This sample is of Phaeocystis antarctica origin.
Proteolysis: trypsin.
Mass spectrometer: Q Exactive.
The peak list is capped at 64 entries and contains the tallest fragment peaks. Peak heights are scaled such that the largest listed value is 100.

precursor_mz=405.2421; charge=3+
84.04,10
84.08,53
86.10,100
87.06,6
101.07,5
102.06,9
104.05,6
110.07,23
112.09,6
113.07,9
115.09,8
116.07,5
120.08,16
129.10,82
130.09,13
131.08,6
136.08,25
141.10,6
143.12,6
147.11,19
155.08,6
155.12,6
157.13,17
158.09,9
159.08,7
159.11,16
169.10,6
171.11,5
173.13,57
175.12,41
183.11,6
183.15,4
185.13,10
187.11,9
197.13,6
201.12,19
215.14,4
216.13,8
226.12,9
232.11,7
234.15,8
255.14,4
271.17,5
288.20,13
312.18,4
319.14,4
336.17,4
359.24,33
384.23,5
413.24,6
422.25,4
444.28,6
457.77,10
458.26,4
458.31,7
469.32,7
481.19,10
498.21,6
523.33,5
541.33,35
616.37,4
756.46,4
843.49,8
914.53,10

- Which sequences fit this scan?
  VSIASSKPPLSK
Estimated confidence: 0.99
Other candidates: none close

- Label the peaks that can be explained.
  84.08 is K-NH3 immonium | 86.10 is L/I immonium | 129.10 is y1-H2O | 130.09 is y1-NH3 | 147.11 is y1 | 159.11 is a2 | 169.10 is b2-H2O | 187.11 is b2 | 216.13 is y2-H2O | 234.15 is y2 | 271.17 is y5++ | 413.24 is y8-H2O++ | 422.25 is y8++ | 444.28 is y4 | 457.77 is y9++ | 458.26 is b5 | 523.33 is y5-H2O | 541.33 is y5 | 756.46 is y7 | 843.49 is y8 | 914.53 is y9

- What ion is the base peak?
  The peak at m/z 86.10 comes from L/I immonium, that is, the immonium ion of leucine or isoleucine.

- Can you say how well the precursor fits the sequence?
  m/z calculated: 405.2432. Resulting error: -2.7 ppm.